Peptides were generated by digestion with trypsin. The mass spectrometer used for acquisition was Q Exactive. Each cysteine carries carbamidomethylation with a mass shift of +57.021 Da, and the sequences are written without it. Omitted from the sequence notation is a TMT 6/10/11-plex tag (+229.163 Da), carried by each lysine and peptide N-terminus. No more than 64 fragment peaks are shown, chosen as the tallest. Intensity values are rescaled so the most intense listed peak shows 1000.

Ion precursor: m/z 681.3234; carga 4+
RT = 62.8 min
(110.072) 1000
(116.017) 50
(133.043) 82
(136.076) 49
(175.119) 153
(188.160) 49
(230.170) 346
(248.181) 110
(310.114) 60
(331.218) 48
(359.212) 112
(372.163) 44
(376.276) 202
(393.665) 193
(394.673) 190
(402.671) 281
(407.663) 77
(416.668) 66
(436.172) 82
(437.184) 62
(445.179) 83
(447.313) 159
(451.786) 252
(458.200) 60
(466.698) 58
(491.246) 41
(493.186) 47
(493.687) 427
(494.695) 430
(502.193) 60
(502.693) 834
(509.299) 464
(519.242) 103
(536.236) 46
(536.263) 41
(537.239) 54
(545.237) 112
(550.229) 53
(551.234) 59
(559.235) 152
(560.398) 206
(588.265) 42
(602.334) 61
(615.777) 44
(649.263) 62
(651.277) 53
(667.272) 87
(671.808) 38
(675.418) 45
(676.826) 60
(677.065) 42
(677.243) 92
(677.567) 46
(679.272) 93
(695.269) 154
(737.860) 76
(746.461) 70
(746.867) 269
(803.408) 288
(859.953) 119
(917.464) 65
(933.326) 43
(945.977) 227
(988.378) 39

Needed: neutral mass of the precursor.
(m/z − 1.00728) × 4 = 2721.264 Da.

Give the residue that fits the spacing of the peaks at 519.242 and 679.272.
The gap equals 160.030 and corresponds to cysteine (C) with carbamidomethylation, which has a residue mass of 160.031.

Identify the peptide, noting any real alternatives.
ECCH(ox)GDLLECADDRADLAK
Estimated confidence: probable

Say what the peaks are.
mz,ion
110.072,H immonium
502.693,b6++
509.299,y7++
493.687,b6-H2O++
230.170,whole tag
803.408,y12++
746.867,y11++
451.786,y6++
945.977,y15++
560.398,y3
376.276,y1
447.313,y2
559.235,b7++
859.953,y13++
359.212,b1
519.242,b2
679.272,b3
445.179,b5++
133.043,C(cam) immonium
436.172,b5-H2O++
407.663,b4-H2O++
737.860,y11-H2O++
746.461,y5
416.668,b4++
917.464,y14++
602.334,y9++
458.200,internal ADDR
676.826,precursor-H2O++++
550.229,b7-H2O++
651.277,a3
331.218,a1
675.418,y4
615.777,b8++
677.065,precursor-NH3++++
491.246,a2

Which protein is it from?
Albumin (ALB, P49064), residues 268 to 286 (other genes whose proteins hold it: 2).

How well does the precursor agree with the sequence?
Theory gives m/z 681.3213; the error is then +3.0 ppm.